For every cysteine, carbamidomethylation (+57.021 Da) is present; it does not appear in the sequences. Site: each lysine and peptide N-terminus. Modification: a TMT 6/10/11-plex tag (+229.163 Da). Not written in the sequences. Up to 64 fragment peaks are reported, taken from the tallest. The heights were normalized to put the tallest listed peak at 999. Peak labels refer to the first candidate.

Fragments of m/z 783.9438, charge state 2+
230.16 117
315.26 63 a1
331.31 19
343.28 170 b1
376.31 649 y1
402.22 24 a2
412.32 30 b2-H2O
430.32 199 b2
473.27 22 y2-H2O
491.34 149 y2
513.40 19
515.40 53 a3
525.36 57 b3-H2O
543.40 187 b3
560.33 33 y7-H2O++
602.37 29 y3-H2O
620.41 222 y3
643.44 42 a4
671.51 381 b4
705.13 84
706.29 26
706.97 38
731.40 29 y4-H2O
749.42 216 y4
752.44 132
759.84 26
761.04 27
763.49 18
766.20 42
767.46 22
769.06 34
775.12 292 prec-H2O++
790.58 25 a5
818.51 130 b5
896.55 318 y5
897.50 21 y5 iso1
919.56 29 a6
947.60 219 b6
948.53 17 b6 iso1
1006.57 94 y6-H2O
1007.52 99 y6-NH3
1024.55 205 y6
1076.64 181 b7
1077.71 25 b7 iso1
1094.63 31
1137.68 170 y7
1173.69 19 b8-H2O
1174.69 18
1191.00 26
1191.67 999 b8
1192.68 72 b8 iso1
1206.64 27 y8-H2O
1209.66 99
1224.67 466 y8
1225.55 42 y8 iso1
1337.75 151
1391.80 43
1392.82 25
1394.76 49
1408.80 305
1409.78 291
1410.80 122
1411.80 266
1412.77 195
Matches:
* LSLQFEEDK (0.99)
Mods: only the fixed ones; Chemical formula: C65[13C]8H117N13[15N]2O22; Monoisotopic mass: 1565.8707 Da; Bonds covered: 8 of 8; Protein match: Kinesin-like protein KIF15 (KIF15, Q9NS87); Position in protein: 916-924; Organism: Homo sapiens

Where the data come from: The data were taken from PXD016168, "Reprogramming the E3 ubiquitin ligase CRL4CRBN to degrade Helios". Taxon: Homo sapiens. Cleavage enzyme: trypsin. Instrument: Orbitrap Fusion Lumos, CID. The fragment scans are low resolution (about ±0.5 m/z).